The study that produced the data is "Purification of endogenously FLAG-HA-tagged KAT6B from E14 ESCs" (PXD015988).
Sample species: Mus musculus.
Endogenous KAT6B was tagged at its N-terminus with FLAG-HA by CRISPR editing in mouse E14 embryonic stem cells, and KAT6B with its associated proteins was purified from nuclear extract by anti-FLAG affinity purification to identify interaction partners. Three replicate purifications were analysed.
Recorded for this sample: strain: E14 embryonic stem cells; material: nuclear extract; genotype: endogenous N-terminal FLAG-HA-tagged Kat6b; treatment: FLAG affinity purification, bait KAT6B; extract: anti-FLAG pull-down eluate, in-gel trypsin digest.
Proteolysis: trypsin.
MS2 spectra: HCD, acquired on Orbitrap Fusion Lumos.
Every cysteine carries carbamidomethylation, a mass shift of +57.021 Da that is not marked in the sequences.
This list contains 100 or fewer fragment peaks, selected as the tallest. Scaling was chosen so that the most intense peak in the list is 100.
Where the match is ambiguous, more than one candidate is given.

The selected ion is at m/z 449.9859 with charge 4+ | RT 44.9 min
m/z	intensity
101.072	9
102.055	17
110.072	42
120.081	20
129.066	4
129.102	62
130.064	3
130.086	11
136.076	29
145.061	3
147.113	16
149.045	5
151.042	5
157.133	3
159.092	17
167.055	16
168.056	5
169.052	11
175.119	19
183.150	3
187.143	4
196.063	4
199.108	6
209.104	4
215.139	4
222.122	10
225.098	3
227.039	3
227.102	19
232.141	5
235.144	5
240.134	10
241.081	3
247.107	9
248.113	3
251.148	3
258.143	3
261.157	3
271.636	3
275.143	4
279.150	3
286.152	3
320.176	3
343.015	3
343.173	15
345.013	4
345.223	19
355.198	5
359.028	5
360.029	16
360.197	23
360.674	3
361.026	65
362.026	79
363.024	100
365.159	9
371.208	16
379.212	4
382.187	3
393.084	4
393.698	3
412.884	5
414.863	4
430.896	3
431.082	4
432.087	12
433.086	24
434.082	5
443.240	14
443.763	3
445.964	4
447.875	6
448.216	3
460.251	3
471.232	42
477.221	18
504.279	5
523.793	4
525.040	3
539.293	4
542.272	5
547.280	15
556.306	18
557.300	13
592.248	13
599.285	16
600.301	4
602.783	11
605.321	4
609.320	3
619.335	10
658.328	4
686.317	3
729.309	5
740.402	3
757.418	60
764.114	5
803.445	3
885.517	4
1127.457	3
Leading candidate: REGQAGSPEKPLSDLGR
Est. probability: 99%
PTMs: none; Elemental formula: C74H125N25O27; Calculated mass: 1795.9177 Da; Precursor mass error: -1.8 ppm; Intensity explained: 26%; Measured neutral mass: 1795.914 Da
Assignments:
ion	m/z
y1	175.119
y2	232.141
y3	345.223
y4	460.251
y5	547.280
y7	757.418
y7^2	379.212
y8	885.517
y10^2	556.306
y10^3	371.208
b2	286.152
b3	343.173
b4	471.232
b5	542.272
b5^2	271.636
b6	599.285
b7	686.317
y7-17	740.402
y12-18^2	619.335
a7	658.328
int PEK	355.198
immonium Q	101.072
immonium E	102.055